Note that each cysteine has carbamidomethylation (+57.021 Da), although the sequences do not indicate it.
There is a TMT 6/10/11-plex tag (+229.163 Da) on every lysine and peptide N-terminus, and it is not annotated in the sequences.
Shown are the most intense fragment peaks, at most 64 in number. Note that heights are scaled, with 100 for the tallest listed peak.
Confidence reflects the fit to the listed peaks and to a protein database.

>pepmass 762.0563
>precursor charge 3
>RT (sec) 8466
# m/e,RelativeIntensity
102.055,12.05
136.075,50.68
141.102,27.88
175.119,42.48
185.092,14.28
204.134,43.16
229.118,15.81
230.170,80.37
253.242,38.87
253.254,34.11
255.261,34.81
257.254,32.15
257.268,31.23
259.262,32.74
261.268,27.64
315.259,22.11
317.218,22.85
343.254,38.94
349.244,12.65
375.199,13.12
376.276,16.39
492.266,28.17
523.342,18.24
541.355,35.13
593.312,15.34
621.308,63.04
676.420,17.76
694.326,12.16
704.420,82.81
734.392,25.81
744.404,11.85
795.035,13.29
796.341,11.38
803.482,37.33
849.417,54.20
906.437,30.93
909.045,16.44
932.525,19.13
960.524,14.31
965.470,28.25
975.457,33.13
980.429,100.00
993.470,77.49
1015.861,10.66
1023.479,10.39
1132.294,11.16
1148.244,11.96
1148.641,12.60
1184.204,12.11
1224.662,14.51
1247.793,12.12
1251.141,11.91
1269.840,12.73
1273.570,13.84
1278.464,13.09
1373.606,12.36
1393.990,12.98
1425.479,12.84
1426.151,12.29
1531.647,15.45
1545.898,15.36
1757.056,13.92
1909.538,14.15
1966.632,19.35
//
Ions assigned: 102.055 [immonium E], 136.075 [immonium Y], 175.119 [y1], 230.170 [tag ion], 315.259 [a1], 343.254 [b1], 375.199 [y3], 523.342 [b3-H2O], 541.355 [b3], 676.420 [a4], 704.420 [b4], 796.341 [y6], 803.482 [b5], 932.525 [b6], 980.429 [y8]
Best match: LPTYVEATSLPSYEEAER
Confidence: high
Runners-up: -
Formula: C99[13C]4H159N22[15N]O35; Calculated mass: 2283.1473 Da; Precursor mass error: -0.1 ppm; Intensity explained: 35%; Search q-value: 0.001; Measured neutral mass: 2283.147 Da; Order not shown by the fragments: P2-T3, A7-L10, P11-S12, Y13-E15, A16-E17

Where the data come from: In terms of species, the sample is from Mytilus galloprovincialis. Sample conditions: material: oocytes; multiplexed conditions: seawater control, DMSO 1.5 M, ethylene glycol 1.5 M, each cryoprotectant with flash freezing or monitored slow freezing; fraction: 3. Proteins were subjected to digestion with trypsin. MS/MS acquired on LTQ Orbitrap Elite.